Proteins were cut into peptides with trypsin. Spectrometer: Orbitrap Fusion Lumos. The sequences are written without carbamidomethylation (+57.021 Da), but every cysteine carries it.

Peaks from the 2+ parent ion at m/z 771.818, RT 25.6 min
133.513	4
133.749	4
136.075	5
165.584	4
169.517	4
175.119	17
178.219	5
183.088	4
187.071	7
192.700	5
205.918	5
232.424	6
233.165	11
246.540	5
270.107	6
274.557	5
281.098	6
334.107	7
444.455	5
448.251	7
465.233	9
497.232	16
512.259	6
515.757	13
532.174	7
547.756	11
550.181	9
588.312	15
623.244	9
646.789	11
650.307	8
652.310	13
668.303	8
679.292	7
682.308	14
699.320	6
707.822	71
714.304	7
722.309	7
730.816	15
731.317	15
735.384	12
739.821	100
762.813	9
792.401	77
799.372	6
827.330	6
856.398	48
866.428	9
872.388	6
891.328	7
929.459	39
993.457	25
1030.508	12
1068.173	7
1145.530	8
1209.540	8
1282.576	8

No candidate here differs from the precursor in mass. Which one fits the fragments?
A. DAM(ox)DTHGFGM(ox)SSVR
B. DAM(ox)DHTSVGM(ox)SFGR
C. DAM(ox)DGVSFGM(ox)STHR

A, which is DAM(ox)DTHGFGM(ox)SSVR. The counts of b and y ions that match are 14 for A, 7 for B and 6 for C.

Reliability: 0.99
Peak identities: 175.119 y1 | 187.071 b2 | 270.107 b3-CH4SO | 334.107 b3 | 448.251 y4 | 465.233 y9-CH4SO^2+ | 497.232 y9^2+ | 515.757 y10-CH4SO^2+ | 532.174 b5-H2O | 547.756 y10^2+ | 550.181 b5 | 588.312 y6-CH4SO | 623.244 b6-CH4SO | 652.310 y6 | 682.308 y13-CH4SO^2+ | 714.304 y13^2+ | 739.821 prec-CH4SO^2+ | 762.813 prec-H2O^2+ | 792.401 y8-CH4SO | 799.372 y7 | 827.330 b8-CH4SO | 856.398 y8 | 891.328 b8 | 929.459 y9-CH4SO | 993.457 y9 | 1030.508 y10-CH4SO | 1145.530 y11-CH4SO | 1209.540 y11